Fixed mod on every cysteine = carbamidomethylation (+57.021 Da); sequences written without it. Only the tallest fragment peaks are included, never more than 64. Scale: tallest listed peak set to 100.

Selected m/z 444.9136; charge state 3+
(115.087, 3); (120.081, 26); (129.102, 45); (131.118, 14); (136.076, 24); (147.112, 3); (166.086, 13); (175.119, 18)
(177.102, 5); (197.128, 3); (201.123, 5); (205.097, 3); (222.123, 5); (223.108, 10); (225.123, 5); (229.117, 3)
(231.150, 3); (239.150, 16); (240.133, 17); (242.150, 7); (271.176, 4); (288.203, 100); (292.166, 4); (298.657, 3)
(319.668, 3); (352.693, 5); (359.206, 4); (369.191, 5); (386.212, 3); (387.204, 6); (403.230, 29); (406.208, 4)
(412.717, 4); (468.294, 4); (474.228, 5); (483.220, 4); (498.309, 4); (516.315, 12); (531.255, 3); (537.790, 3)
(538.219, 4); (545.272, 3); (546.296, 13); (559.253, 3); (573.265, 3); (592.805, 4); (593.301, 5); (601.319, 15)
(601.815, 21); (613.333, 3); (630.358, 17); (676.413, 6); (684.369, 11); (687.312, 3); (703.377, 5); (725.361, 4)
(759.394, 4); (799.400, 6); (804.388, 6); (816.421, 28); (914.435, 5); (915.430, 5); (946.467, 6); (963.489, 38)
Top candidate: LQKFGENLDLR (prob. 99%)
Chemical formula: C59H97N17O18
Theoretical neutral mass: 1331.7197 Da
Precursor error: -0.6 ppm
Bond coverage: 9 of 10
Precursor neutral mass: 1331.719 Da
Order taken from the database: L1-Q2
Identified fragments:
(115.087, 3) (none); (120.081, 26) (immonium F); (129.102, 45) (none); (131.118, 14) (none); (136.076, 24) (none); (147.112, 3) (none); (166.086, 13) (none); (175.119, 18) (y1)
(177.102, 5) (internal FG-CO); (197.128, 3) (none); (201.123, 5) (internal LD-CO); (205.097, 3) (internal FG); (222.123, 5) (none); (223.108, 10) (none); (225.123, 5) (b2-NH3); (229.117, 3) (internal LD)
(231.150, 3) (none); (239.150, 16) (none); (240.133, 17) (none); (242.150, 7) (b2); (271.176, 4) (y2-NH3); (288.203, 100) (y2); (292.166, 4) (none); (298.657, 3) (none)
(319.668, 3) (none); (352.693, 5) (none); (359.206, 4) (none); (369.191, 5) (none); (386.212, 3) (none); (387.204, 6) (none); (403.230, 29) (y3); (406.208, 4) (none)
(412.717, 4) (none); (468.294, 4) (none); (474.228, 5) (none); (483.220, 4) (none); (498.309, 4) (none); (516.315, 12) (y4); (531.255, 3) (none); (537.790, 3) (none)
(538.219, 4) (none); (545.272, 3) (none); (546.296, 13) (y9++); (559.253, 3) (none); (573.265, 3) (none); (592.805, 4) (none); (593.301, 5) (none); (601.319, 15) (y10-H2O++)
(601.815, 21) (y10-NH3++); (613.333, 3) (y5-NH3); (630.358, 17) (y5); (676.413, 6) (none); (684.369, 11) (none); (687.312, 3) (none); (703.377, 5) (b6); (725.361, 4) (none)
(759.394, 4) (y6); (799.400, 6) (none); (804.388, 6) (none); (816.421, 28) (y7); (914.435, 5) (none); (915.430, 5) (none); (946.467, 6) (y8-NH3); (963.489, 38) (y8)

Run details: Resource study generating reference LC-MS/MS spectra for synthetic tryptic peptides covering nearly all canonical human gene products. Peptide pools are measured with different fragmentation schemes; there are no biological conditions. The sample: run type: standard. Fragmentation = HCD. The peptides are synthetic standards.